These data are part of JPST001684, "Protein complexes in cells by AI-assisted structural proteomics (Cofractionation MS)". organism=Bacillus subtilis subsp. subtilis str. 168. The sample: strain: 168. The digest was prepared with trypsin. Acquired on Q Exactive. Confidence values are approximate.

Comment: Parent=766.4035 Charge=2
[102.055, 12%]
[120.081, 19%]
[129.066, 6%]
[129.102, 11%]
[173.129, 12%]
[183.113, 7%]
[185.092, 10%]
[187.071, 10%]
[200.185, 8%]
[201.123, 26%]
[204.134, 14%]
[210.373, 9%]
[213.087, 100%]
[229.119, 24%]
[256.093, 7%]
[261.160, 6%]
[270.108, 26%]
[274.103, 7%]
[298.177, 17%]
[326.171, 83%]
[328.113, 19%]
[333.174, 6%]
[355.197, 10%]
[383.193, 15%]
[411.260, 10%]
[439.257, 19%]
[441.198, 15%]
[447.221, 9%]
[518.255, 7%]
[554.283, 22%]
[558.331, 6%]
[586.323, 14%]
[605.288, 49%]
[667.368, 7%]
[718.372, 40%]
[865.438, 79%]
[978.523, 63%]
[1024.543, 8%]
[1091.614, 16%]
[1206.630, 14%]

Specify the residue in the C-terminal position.
K, that is, lysine.

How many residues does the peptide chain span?
Its length is 14 residues.

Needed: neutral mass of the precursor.
Computed: 1530.792 Da. Method: (m/z − 1.00728) × 2.

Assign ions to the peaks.
Imm-E	102.06
Imm-F	120.08
y1-H2O	129.10
int DP-CO	185.09
int EG	187.07
a2	201.12
y2	204.13
int DP	213.09
b2	229.12
int LF	261.16
a3	298.18
b3	326.17
int DPD	328.11
y3	333.17
int PDIL	439.26
b4	441.20
y4	447.22
y5	518.26
b5	554.28
int PDILF	586.32
y6	605.29
b6	667.37
y7	718.37
y8	865.44
y9	978.52
y10	1091.61
y11	1206.63

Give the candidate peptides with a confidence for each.
- IDPDILFISANEGK, 0.99

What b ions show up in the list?
b2, b3, b4, b5 and b6.

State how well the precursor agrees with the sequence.
The calculated m/z comes out at 766.4038, for an error of -0.3 ppm.

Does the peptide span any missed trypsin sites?
There are none.

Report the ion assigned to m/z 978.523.
The peak at m/z 978.523 is assigned to y9, which represents the last 9 residues (LFISANEGK), charge 1+.